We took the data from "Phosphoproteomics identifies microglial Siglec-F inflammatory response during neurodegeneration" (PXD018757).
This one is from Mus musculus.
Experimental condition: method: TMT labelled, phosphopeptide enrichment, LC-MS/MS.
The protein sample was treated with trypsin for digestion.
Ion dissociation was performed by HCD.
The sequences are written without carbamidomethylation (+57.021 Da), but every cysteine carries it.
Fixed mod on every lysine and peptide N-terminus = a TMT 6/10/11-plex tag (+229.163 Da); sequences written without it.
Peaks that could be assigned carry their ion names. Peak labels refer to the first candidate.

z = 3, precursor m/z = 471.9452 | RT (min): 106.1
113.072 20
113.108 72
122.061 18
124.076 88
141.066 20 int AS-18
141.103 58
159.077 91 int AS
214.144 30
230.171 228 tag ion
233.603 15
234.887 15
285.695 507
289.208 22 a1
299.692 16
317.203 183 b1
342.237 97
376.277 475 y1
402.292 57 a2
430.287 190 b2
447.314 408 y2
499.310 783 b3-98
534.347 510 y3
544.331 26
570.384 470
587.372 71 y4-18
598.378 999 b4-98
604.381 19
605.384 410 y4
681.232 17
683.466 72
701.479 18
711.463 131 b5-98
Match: SLS[+79.9663]VIASAK
Estimated probability: 0.99
Competing matches: -
Molecular formula: C54[13C]8H111N12[15N]2O20P
Calculated monoisotopic mass: 1412.8046 Da
Intensity explained: 75%
Bond coverage: 6 of 8
Measured neutral mass: 1412.814 Da
Order taken from the database: S3-I5